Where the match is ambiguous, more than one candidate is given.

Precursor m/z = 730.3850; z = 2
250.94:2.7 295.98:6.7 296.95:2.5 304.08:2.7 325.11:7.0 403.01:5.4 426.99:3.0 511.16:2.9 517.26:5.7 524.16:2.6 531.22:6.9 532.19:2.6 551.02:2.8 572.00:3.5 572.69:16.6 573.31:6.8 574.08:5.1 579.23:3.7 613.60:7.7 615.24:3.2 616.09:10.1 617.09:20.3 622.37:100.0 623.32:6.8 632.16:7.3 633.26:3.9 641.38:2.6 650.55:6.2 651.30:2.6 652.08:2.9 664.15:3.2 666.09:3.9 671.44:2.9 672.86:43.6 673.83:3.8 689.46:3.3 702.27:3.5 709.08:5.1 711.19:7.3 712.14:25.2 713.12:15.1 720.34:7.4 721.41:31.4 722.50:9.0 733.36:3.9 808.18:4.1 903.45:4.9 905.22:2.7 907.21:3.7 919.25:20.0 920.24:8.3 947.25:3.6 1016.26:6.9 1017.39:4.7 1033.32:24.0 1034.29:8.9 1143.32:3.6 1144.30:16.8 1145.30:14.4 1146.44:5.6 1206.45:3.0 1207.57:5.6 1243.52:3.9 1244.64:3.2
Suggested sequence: DTPINWTTKVER - high, 99%
PTMs: none
Molecular formula: C64H102N18O21
Share of listed intensity explained: 53%
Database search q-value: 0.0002
Protein match: Probable L,D-transpeptidase YbiS (ybiS, P0AAY0)
Position in protein: 133-144
Precursor neutral mass: 1458.755 Da
Residues the ladder does not order: P3-I4, E11-R12
Ions assigned:
295.98	b(3)-18
304.08	y(2)
403.01	y(3)
426.99	b(4)
524.16	b(5)-17
531.22	y(4)
532.19	y(4) iso1
615.24	y(5)-17
622.37	y(10)^2
632.16	y(5)
633.26	y(5) iso1
672.86	y(11)^2
709.08	b(6)-18
721.41	prec-18^2
733.36	y(6)
919.25	y(7)
920.24	y(7) iso1
1016.26	y(8)-17
1017.39	y(8)-17 iso1
1033.32	y(8)
1034.29	y(8) iso1
1243.52	y(10)
1244.64	y(10) iso1

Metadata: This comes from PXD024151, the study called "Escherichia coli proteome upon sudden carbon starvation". Sampled organism(s): Escherichia coli. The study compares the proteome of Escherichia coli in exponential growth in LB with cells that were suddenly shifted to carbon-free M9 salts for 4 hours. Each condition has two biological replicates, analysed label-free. The digesting enzyme was trypsin. The measurements used LTQ Orbitrap Elite as the mass spectrometer and CID for fragmentation. Fragment tolerance: 0.5 m/z.